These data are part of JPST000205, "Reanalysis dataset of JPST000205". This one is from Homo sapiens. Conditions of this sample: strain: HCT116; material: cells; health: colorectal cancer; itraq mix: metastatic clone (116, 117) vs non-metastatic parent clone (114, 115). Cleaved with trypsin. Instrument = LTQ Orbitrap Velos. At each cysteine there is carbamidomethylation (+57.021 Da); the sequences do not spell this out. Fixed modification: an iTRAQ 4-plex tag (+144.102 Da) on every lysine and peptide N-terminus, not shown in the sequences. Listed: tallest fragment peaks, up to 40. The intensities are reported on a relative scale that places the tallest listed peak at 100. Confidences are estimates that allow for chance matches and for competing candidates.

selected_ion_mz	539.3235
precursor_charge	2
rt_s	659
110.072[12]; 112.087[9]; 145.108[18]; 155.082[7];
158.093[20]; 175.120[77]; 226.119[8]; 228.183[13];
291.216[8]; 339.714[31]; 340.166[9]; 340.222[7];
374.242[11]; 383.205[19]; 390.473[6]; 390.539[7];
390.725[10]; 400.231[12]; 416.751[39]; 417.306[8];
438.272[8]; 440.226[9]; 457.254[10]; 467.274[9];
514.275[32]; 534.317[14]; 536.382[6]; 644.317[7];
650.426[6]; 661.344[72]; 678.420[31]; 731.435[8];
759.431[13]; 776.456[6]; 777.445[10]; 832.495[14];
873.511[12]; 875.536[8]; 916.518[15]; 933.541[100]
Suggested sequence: KFGGPGAR
Probability correct: 0.99
Next best: none
Calculated monoisotopic mass: 1076.6334 Da
Source protein: Small ribosomal subunit protein uS9 (RPS16, P62249)
Protein positions: 131-138
Measured neutral mass: 1076.632 Da
Order not fixed by the main ion series: P5-G6
Peak annotations: {"y(1) +R": 175.120, "y(4) +PGA": 400.231, "y(5) +G": 457.254, "y(6) +G": 514.275, "y(7) +F": 661.344, "b(1) +K": 417.306, "b(4) +FGG": 678.420, "b(4)++": 339.714, "b(6) +PG": 832.495, "b(6)++": 416.751, "y(1)-NH3": 158.093, "y(4)-NH3": 383.205, "y(5)-NH3": 440.226, "y(7)-NH3": 644.317, "a(2)": 536.382, "a(4)": 650.426, "int GP": 155.082, "int PGA": 226.119, "immonium R-NH3": 112.087, "whole tag": 145.108}